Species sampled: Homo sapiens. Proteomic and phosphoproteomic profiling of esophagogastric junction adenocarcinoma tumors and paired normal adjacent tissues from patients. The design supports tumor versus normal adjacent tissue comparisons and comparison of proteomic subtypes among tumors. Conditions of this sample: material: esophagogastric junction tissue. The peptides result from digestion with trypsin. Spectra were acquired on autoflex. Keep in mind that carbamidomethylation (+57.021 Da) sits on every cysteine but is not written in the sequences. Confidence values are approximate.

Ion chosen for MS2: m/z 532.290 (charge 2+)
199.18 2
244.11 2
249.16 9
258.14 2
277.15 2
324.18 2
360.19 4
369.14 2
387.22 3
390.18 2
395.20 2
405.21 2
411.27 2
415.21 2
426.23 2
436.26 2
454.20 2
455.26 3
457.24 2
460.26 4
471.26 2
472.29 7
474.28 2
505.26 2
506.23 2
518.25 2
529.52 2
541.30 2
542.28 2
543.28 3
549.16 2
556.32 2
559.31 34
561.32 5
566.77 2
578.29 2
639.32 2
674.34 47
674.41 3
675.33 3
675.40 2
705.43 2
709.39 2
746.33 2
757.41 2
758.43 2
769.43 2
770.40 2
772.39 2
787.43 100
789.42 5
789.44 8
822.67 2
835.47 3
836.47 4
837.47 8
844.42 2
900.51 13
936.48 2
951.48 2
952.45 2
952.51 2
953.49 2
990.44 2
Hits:
- YLLDSPSLR 0.99
Backbone bonds with an ion: 5 of 8; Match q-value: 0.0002; Protein: GDP-fucose transporter 1 (SLC35C1, Q96A29); Location: 61-69; Organism: Homo sapiens; Observed mass: 1062.565 Da; Order not shown by the fragments: P6-R9
Ion assignments: 249.16 = a2; 277.15 = b2; 455.26 = y4-NH3; 472.29 = y4; 505.26 = b4; 541.30 = y5-H2O; 559.31 = y5; 674.34 = y6; 769.43 = y7-H2O; 770.40 = y7-NH3; 787.43 = y7; 900.51 = y8